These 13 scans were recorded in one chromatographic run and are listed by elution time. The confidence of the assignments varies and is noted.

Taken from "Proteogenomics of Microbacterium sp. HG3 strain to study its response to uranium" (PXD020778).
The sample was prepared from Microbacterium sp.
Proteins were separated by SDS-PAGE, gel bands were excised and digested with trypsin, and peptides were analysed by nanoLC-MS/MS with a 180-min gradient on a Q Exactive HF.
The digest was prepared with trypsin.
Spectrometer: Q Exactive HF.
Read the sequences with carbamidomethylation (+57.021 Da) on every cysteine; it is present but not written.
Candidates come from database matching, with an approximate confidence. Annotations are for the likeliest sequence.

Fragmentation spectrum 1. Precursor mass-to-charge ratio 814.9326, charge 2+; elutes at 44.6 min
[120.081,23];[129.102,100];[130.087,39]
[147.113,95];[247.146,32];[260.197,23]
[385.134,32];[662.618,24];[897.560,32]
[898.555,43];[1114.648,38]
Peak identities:
mz,ion
147.113,y1 +K
260.197,y2 +L
897.560,y8
129.102,y1-H2O
130.087,y1-NH3
385.134,b4-H2O
Peptide: ADSEITDPARAELLK - 60% or none of these - 40%

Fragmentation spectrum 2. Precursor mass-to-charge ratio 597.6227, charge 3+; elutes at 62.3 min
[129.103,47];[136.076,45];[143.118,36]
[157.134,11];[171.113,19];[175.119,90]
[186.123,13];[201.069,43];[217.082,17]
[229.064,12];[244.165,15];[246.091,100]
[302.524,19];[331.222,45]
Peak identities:
mz,ion
175.119,y1 +R
331.222,y2 +R
246.091,b2 +MN
229.064,b2-NH3
217.082,SE internal
Peptide: MNVSELQWDEIDRR - 35% or none of these - 65%

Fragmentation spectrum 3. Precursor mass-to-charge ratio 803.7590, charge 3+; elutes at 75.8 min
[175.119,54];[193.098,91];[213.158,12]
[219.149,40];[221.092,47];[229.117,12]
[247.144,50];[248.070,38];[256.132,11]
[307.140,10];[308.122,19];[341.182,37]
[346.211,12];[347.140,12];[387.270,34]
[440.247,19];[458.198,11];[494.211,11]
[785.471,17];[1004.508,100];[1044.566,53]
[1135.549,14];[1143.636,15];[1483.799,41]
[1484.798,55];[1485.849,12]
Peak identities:
mz,ion
175.119,y1 +R
387.270,y3 +VL
1044.566,y9
1143.636,y10 +V
1483.799,y13 +PDK
221.092,b2 +GY
308.122,b3 +S
193.098,a2
213.158,VL internal
219.149,VF-CO internal
229.117,ID internal
247.144,VF internal
248.070,SC internal
341.182,PDK internal
346.211,VFV internal
347.140,SCV internal
440.247,PDKV internal
1484.798,y13 isotope
Peptide: GYSCVFVLPDKVGEDKIDVLR - 90%

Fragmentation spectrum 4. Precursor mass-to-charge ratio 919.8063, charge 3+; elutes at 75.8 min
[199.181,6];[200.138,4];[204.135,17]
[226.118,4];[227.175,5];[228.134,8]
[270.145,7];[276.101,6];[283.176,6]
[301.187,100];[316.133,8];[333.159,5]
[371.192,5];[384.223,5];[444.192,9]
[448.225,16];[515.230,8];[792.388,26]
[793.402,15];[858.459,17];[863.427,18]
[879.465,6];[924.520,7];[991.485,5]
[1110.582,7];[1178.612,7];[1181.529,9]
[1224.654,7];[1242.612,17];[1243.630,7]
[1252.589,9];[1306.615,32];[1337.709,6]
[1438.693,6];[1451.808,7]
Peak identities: nothing assigned
Peptide: unidentified
Part of the spectrum fits: LLSSGPQAGLGEINLPAM[Oxidation]QAGSSIM[Oxidation]PGK, charge 3, m/z 919.47; its peaks: y2 204.135, b2 227.175, y3 301.187, y4 448.225, y8 792.388, y9 863.427, b10 924.520, y10 991.485, b12 1110.582, y13 1306.615, b14 1337.709

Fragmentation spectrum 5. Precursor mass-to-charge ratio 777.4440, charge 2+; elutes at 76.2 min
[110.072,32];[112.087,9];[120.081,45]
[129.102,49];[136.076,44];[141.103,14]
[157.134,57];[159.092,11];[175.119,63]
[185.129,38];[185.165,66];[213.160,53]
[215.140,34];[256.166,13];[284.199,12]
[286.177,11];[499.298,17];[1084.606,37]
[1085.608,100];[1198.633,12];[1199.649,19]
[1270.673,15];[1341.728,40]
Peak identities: nothing assigned
Peptide: no reliable match

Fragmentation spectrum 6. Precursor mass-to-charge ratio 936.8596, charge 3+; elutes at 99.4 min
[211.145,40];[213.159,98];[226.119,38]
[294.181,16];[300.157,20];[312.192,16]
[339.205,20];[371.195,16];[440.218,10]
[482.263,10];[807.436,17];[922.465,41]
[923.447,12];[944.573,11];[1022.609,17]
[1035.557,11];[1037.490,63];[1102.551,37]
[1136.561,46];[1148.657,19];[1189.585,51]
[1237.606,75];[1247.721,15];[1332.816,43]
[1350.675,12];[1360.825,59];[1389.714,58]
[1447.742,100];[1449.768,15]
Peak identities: nothing assigned
Peptide: unknown
Part of the spectrum fits: VIFGPAARPLPQLPITVDDEGYLVAR, charge 3, m/z 936.52; its peaks: b2 213.159, y7 807.436, y8 922.465, b10 1022.609, y9 1037.490, y10 1136.561, y11 1237.606, b12 1247.721, y13 1447.742

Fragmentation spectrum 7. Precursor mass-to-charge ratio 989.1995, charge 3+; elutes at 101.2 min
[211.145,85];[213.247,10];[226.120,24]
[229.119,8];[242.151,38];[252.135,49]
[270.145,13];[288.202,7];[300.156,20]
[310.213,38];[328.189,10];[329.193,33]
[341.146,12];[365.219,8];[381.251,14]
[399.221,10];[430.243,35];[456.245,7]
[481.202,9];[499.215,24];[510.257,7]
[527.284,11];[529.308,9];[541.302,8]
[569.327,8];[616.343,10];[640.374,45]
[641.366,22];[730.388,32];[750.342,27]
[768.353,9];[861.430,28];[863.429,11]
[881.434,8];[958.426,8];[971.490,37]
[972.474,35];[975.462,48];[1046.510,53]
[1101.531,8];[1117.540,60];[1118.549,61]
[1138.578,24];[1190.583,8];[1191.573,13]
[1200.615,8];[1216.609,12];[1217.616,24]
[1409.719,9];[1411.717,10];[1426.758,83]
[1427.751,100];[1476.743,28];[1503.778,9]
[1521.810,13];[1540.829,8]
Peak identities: nothing assigned
Peptide: no confident match

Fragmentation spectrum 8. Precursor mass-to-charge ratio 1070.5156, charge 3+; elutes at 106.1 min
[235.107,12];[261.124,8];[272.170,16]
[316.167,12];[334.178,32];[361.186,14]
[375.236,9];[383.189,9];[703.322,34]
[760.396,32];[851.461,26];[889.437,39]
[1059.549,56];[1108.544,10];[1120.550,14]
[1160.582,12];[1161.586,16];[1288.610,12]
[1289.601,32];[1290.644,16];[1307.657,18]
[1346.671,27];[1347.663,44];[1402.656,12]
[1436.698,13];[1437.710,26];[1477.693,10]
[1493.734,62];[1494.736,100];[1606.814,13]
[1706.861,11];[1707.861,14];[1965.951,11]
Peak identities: nothing assigned
Peptide: no confident match

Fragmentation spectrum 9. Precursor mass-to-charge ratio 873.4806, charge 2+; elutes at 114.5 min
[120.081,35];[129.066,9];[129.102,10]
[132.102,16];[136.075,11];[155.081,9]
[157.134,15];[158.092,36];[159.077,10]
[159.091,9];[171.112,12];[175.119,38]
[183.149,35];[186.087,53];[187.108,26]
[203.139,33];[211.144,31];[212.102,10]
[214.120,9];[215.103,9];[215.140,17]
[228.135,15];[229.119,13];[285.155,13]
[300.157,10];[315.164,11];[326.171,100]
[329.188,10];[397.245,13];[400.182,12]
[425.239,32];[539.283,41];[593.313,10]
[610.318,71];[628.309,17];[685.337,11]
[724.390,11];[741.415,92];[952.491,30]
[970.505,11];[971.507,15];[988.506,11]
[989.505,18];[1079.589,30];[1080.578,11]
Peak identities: nothing assigned
Peptide: no peptide assigned

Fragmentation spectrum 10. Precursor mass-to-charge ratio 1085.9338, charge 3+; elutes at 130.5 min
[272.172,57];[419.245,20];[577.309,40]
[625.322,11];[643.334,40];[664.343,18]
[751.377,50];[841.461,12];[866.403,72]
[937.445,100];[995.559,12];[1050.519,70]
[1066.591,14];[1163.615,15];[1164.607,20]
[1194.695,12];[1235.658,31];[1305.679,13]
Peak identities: nothing assigned
Peptide: not identified
Part of the spectrum fits: LTEEAVVVIPADRTEVLLAALLADSSGTFPR, charge 3, m/z 1085.26; its peaks: y2 272.172, y5 577.309, b6 643.334, y6 664.343, y7 751.377, b8 841.461, y8 866.403, y10 1050.519, y13 1305.679

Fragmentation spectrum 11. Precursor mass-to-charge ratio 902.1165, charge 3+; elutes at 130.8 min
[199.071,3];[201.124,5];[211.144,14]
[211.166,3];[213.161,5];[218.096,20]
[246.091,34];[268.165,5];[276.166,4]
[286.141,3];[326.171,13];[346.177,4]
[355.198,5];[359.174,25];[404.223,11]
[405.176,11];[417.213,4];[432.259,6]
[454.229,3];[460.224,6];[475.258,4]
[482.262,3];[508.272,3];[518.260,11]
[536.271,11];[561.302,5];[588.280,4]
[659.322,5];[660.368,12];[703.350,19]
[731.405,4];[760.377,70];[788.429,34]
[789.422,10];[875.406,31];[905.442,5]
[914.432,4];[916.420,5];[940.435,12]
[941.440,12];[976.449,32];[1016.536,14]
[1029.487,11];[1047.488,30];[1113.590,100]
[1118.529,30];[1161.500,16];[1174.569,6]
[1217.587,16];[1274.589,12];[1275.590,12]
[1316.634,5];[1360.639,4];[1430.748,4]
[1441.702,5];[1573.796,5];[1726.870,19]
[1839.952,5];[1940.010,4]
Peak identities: nothing assigned
Peptide: unassigned
Part of the spectrum fits: NMITGAAQMDGAILVVAATDGPMAQTR, charge 3, m/z 901.78; its peaks: b2 246.091, y2 276.166, b3 359.174, y3 404.223, b4 460.224, b6 588.280, b7 659.322, y6 703.350, y7 760.377, y8 875.406, y9 976.449, y10 1047.488, y11 1118.529, b12 1161.500, y12 1217.587, b13 1274.589

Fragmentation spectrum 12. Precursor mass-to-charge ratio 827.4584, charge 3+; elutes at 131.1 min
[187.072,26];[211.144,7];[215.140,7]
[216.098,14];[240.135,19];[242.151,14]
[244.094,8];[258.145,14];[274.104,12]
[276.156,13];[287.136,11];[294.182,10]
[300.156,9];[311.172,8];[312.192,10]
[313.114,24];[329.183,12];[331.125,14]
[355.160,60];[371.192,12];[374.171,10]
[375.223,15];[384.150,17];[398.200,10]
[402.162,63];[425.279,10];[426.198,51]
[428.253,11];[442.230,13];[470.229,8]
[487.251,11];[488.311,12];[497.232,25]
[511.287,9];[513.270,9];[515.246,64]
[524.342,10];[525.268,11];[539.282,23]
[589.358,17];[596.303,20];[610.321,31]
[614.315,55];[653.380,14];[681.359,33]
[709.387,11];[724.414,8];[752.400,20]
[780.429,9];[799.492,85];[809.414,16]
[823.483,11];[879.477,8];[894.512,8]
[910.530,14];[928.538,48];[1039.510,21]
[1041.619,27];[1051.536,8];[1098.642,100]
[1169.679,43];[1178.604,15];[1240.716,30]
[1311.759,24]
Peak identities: nothing assigned
Peptide: not identified

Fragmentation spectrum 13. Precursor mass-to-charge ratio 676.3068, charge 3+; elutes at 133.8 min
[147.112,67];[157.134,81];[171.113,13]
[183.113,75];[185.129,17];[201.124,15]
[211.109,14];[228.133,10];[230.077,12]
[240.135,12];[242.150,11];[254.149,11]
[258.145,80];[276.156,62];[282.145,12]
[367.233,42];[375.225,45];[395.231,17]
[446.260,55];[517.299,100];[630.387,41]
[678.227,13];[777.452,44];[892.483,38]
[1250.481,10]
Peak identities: nothing assigned
Peptide: not identified